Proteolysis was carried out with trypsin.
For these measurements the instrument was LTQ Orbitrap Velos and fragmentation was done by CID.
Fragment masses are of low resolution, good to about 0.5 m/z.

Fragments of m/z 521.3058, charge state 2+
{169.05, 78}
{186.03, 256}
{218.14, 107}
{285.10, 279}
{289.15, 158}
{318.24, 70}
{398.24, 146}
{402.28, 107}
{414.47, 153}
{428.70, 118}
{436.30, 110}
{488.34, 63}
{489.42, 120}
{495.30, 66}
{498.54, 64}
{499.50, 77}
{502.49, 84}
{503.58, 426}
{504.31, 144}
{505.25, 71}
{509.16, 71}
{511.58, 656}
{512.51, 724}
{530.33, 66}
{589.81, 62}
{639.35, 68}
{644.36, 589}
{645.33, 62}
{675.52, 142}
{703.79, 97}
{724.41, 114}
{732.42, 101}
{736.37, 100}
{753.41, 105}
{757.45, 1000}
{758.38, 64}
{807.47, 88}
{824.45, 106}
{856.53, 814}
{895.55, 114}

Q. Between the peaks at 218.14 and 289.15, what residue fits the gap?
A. The gap equals 71.01 and corresponds to alanine (A), which has a residue mass of 71.04.

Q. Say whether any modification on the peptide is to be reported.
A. The answer is no.

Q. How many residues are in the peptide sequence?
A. 10 residues in total.

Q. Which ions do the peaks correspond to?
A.
218.14: y2 +AK
289.15: y3 +A
402.28: y4 +I
530.33: y5 +Q
644.36: y6 +N
757.45: y7 +L
856.53: y8 +V
428.70: y8²⁺
186.03: b2 +GQ
285.10: b3 +V
398.24: b4 +L
753.41: b7 +NQI
824.45: b8 +A
895.55: b9 +A
169.05: b2-NH3
495.30: b5-NH3
736.37: b7-NH3
807.47: b8-NH3
512.51: parent-H2O²⁺
645.33: y6 iso1
758.38: y7 iso1

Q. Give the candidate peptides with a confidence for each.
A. GQVLNQIAAK 0.99